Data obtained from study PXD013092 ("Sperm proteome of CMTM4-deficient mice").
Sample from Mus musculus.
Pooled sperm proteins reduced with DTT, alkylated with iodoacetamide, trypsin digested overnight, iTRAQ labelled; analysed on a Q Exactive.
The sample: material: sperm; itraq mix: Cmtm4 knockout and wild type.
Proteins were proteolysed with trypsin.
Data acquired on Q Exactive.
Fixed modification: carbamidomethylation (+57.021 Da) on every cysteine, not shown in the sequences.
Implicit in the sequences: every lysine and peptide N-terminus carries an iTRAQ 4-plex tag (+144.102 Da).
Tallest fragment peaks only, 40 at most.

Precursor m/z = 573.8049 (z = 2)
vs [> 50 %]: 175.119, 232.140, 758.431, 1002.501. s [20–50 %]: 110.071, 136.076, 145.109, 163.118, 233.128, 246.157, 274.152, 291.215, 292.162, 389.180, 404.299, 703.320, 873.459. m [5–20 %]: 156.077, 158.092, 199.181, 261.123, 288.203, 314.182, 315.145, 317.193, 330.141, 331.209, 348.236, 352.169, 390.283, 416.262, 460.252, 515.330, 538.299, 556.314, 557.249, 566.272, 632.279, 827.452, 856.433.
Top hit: EN(deam)GWAIGVR, probability 99%
Modified residues: deamidation on N2
Elemental formula: C48[13C]3H79N14[15N]O15
Error: +0.1 ppm
Share of listed intensity explained: 46%
Backbone bonds with an ion: 6 of 8
Protein match: Threonine synthase-like 1 (Thnsl1, Q8BH55)
Protein's organism: Mus musculus
Precursor neutral mass: 1145.595 Da
Residues whose order the peaks leave open: G3-W4, G7-V8
Ion assignments:
* 145.11 = cleaved tag
* 158.09 = y1-NH3
* 175.12 = y1
* 246.16 = a1
* 274.15 = b1
* 314.18 = y3-NH3
* 315.15 = GWA internal
* 331.21 = y3
* 389.18 = b2
* 515.33 = y5
* 632.28 = b4
* 703.32 = b5
* 758.43 = y7
* 856.43 = y8-NH3
* 873.46 = y8